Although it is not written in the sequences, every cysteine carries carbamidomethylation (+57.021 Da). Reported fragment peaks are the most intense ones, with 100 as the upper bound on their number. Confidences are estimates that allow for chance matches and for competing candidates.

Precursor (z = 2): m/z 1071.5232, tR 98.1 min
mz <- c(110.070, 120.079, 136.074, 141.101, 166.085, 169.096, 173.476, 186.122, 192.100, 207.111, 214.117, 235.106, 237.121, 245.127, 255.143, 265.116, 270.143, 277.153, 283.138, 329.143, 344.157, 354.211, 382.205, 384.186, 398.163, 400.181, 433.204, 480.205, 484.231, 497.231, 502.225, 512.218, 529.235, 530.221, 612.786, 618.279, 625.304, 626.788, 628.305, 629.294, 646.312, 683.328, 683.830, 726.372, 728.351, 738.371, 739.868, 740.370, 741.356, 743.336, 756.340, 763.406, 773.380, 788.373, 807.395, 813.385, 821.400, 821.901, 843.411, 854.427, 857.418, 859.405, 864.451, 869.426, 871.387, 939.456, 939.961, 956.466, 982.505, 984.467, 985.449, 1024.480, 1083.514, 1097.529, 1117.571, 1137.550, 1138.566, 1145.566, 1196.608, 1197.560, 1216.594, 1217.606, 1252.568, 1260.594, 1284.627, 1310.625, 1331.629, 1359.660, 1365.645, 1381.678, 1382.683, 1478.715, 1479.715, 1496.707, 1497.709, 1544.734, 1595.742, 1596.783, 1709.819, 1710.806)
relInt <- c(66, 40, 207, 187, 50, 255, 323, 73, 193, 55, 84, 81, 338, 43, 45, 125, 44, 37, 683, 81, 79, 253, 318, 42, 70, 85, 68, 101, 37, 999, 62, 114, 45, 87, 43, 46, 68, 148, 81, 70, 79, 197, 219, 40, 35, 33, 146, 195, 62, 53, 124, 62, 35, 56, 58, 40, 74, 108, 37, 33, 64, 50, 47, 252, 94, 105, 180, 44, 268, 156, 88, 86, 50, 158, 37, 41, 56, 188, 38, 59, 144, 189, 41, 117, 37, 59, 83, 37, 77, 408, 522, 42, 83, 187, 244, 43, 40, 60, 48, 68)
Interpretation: YTPANVDPFLCTHLLYAF (99%)
Elemental formula: C102H144N22O27S | Calculated monoisotopic mass: 2141.0292 Da | Mass error: +1.2 ppm | Explained intensity: 46% | Cleavages seen: 11 of 17 | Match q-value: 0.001 | Order not shown by the fragments: Y1-T2, P3-A4, N5-V6, F9-L10, H13-L15
What each peak is:
- imm H, 110.070
- imm F, 120.079
- imm Y, 136.074
- y1, 166.085
- y2, 237.121
- b2, 265.116
- int. TPA, 270.143
- int. PAN, 283.138
- int. NVD, 329.143
- b3-H2O, 344.157
- int. PANV, 382.205
- int. TPAN, 384.186
- y3, 400.181
- b4, 433.204
- int. PANVD, 497.231
- b5-H2O, 529.235
- b5-NH3, 530.221
- b6-H2O, 628.305
- b6, 646.312
- b7-H2O, 743.336
- int. PFLCTH, 756.340
- y6, 763.406
- y7, 864.451
- y16²⁺, 939.456
- y16²⁺+i, 939.961
- y8, 1024.480
- y10, 1284.627
- y11, 1381.678
- y11+i, 1382.683
- y12, 1496.707
- y12+i, 1497.709
- y14, 1709.819

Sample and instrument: Species: Labeo rohita. Sample details: material: intestine tissue; treatment: vehicle (PBS injection); time: 48 hours post infection. Digestion of the proteins employed trypsin. Run on Orbitrap Fusion, fragmented with HCD.